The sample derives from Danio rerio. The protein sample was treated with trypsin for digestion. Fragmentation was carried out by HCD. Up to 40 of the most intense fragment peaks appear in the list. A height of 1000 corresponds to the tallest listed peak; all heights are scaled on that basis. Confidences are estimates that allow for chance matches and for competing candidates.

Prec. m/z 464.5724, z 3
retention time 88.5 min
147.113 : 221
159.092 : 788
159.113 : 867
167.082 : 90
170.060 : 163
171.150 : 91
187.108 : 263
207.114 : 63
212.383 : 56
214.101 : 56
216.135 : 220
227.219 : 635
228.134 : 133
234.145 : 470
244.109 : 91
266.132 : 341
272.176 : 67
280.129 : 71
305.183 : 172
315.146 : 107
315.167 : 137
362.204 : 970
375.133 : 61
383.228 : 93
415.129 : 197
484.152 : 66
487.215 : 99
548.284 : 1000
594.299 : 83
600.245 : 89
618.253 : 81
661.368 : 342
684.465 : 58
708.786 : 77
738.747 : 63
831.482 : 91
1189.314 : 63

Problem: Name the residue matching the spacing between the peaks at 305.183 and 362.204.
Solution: The gap amounts to 57.021; the matching residue is glycine (G) at residue mass 57.021.

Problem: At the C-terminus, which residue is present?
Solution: K (lysine).

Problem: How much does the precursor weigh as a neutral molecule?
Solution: 1390.695 Da; that is (m/z − 1.00728) times 3.

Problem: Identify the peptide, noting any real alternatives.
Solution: SVQMDGLLWGASK (0.99)

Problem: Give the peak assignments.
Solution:
mz,ion
147.113,y1
234.145,y2
305.183,y3
362.204,y4
548.284,y5
661.368,y6
831.482,y8
187.108,b2
315.167,b3
618.253,b6
216.135,y2-H2O
266.132,y5-NH3^2+
594.299,y11-H2O^2+
600.245,b6-H2O
159.113,a2
228.134,VQ internal
244.109,WG internal
315.146,WGA internal
375.133,QMD internal
159.092,imm(W)

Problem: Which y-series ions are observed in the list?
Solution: y1, y2, y3, y4, y5, y6 and y8.